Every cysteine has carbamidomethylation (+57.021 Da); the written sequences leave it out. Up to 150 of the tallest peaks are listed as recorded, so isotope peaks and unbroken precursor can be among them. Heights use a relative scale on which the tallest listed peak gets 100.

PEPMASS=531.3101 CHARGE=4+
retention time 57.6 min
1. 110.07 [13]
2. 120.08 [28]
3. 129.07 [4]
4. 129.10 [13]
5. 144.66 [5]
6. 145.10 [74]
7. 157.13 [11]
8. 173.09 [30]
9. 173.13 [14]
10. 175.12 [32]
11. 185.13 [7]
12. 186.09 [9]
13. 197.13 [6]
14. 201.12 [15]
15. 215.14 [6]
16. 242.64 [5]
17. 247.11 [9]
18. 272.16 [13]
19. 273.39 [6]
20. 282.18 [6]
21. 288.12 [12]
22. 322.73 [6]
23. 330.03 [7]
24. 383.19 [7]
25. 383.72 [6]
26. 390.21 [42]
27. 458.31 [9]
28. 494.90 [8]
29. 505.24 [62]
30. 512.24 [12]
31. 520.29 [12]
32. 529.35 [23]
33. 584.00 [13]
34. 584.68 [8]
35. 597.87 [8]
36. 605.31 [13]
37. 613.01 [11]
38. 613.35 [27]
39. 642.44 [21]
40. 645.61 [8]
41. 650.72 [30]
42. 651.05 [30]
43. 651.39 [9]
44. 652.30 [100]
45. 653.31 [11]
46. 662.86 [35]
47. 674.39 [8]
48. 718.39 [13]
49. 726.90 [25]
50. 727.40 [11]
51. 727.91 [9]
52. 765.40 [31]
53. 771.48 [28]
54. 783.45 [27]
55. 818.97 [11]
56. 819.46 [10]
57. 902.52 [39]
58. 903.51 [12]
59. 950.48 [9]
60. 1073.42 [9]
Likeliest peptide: TALSIALKSPTHMEIAGLLR
Confidence: 99%
PTMs: none
Theoretical neutral mass: 2121.1980 Da
Share of listed intensity explained: 55%
Bond coverage: 15 of 19
From protein: KN motif and ankyrin repeat domain-containing protein 4 (KANK4, Q5T7N3)
Protein positions: 965-984
Peak assignments: 110.07 = imm(H), 129.07 = AG internal, 145.10 = a2, 157.13 = AL-CO internal, 173.09 = b2, 173.13 = LS-CO internal, 175.12 = y1, 185.13 = AL internal, 201.12 = LS internal, 272.16 = ALS internal, 458.31 = y4, 520.29 = y9++, 529.35 = y5, 584.00 = y16+++, 613.01 = y17+++, 642.44 = y6, 650.72 = y18+++, 651.05 = y18+++ isotope, 651.39 = y18+++ 2nd isotope, 662.86 = y12++, 674.39 = y19+++, 718.39 = y13-NH3++, 726.90 = y13++, 727.40 = y13++ isotope, 727.91 = y13++ 2nd isotope, 771.48 = y7, 783.45 = y14++, 818.97 = y15++, 902.52 = y8, 903.51 = y8 isotope

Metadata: The origin of the sample is Homo sapiens. Proteins were cut into peptides with trypsin. The experiment used HCD for fragmentation.